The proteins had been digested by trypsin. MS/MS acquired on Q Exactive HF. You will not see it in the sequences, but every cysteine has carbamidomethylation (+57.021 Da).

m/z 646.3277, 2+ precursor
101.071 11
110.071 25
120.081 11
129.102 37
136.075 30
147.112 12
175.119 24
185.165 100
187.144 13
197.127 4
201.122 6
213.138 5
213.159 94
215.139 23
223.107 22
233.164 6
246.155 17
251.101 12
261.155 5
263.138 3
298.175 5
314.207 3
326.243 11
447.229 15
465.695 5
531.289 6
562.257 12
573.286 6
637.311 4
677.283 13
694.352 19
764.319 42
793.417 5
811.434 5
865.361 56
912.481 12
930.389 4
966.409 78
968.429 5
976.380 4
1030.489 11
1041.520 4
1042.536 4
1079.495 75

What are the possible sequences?
LVLTTSDDNSAR - almost certain

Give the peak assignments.
y(1) 175.119
a(2) 185.165
LT-CO internal 187.144
LT-H2O internal 197.127
b(2) 213.159
LT internal 215.139
y(2) 246.155
VLT internal 314.207
b(3) 326.243
y(4) 447.229
y(5) 562.257
y(6) 677.283
y(7) 764.319
y(8) 865.361
y(9) 966.409
y(10) 1079.495